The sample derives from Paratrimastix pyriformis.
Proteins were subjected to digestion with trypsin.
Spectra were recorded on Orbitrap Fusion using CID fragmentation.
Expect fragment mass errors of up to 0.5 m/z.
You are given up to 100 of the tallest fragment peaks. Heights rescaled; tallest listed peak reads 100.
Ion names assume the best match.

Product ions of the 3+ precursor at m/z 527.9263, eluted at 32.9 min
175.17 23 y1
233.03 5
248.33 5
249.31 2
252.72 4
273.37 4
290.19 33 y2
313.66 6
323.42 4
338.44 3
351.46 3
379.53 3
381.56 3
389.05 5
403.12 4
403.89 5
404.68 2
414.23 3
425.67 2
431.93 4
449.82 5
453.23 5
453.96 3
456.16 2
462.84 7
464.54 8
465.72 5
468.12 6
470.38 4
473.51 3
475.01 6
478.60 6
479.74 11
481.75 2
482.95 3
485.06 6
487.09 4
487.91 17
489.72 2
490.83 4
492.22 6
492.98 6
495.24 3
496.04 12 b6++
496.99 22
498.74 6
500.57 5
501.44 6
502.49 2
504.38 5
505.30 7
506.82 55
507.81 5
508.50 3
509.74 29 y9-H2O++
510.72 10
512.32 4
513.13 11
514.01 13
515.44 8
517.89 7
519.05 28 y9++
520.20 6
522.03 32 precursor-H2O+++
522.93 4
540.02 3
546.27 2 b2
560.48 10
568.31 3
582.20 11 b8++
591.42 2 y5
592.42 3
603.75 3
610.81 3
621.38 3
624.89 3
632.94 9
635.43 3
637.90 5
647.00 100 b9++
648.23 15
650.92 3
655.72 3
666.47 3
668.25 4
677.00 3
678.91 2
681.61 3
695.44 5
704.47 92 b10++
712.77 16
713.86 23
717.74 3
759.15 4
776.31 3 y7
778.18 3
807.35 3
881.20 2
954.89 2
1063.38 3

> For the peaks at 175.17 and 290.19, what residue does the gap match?
The distance between the peaks is 115.02, which fits the residue mass of aspartate (D), 115.03.

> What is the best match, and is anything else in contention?
#1 [TMT6plex]-C[Carbamidomethyl]RPYQGATEDR, 0.99

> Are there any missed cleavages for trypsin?
No missed cleavages.

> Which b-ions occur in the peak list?
b2, b6, b8, b9 and b10.

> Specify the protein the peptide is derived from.
Cathepsin B2 cysteine protease (PAPYR_7845, A0ABQ8UC18), residues 171 to 181.